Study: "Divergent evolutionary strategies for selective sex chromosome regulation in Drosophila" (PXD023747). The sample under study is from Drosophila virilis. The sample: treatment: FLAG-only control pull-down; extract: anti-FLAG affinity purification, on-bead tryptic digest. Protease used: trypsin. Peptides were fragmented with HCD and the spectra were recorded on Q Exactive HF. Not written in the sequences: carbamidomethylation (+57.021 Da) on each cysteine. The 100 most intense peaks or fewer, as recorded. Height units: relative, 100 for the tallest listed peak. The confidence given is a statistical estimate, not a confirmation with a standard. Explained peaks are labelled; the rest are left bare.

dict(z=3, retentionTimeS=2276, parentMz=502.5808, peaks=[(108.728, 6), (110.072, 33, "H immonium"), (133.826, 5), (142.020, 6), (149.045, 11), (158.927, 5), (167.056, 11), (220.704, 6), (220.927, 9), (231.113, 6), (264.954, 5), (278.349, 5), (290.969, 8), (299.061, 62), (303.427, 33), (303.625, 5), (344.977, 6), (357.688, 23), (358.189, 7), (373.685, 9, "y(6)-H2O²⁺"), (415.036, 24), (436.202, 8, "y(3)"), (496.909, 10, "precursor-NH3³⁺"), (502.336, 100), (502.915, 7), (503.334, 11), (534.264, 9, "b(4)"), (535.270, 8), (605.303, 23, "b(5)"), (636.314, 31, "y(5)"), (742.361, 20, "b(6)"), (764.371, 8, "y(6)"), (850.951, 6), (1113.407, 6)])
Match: FRTEAHQTVTCR (0.90)
Calculated mass: 1504.7205 Da
Precursor error: +0.1 ppm
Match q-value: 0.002
Organism: Drosophila virilis
Precursor neutral mass: 1504.721 Da